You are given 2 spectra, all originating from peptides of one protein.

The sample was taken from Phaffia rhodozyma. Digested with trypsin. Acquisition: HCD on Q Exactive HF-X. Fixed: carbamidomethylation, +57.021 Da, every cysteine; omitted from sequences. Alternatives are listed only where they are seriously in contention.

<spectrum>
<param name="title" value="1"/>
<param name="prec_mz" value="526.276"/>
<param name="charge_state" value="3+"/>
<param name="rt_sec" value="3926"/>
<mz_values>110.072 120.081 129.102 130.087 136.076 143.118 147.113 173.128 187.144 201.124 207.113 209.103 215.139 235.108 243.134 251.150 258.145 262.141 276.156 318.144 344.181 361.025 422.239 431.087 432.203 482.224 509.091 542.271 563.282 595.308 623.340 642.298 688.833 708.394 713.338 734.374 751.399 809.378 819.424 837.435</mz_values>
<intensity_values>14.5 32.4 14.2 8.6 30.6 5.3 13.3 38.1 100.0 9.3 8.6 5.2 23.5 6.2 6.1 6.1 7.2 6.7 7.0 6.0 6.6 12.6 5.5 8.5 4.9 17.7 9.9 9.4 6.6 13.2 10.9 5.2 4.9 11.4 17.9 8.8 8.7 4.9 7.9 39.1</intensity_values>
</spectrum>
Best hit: YAAHAQALQSFIEK, almost certain
Ion assignments:
110.072 Imm-H
120.081 Imm-F
129.102 y1-H2O
130.087 y1-NH3
136.076 Imm-Y
147.113 y1
207.113 a2
235.108 b2
258.145 y2-H2O
276.156 y2
623.340 y5
642.298 b6
713.338 b7
734.374 y6-NH3
751.399 y6

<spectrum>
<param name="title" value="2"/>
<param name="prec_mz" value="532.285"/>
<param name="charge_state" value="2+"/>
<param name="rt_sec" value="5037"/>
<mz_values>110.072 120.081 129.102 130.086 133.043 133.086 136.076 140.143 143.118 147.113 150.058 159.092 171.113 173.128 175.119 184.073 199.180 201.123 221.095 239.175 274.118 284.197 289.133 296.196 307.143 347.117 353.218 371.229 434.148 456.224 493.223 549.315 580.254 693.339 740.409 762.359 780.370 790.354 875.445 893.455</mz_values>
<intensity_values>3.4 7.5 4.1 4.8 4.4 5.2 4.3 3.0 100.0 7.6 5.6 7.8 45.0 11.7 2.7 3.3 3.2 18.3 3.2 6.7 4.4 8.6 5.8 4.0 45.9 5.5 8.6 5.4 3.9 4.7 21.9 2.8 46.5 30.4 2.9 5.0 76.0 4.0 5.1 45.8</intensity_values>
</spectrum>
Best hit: GILSLSWCK, almost certain
Ion assignments:
129.102 y1-H2O
130.086 y1-NH3
133.043 Imm-C(cam)
143.118 a2
147.113 y1
159.092 Imm-W
171.113 b2
173.128 internal-LS-CO
201.123 internal-LS
274.118 internal-SW
284.197 b3
289.133 y2-H2O
307.143 y2
347.117 internal-WC
353.218 b4-H2O
371.229 b4
434.148 internal-SWC
493.223 y3
580.254 y4
693.339 y5
762.359 y6-H2O
780.370 y6
875.445 y7-H2O
893.455 y7

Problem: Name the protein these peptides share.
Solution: Protein transport protein SEC31 (A0A0F7SQD3).

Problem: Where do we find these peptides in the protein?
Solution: GILSLSWCK (334-342), YAAHAQALQSFIEK (877-890).

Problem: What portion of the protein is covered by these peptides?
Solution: 23 out of 1487 residues (2%).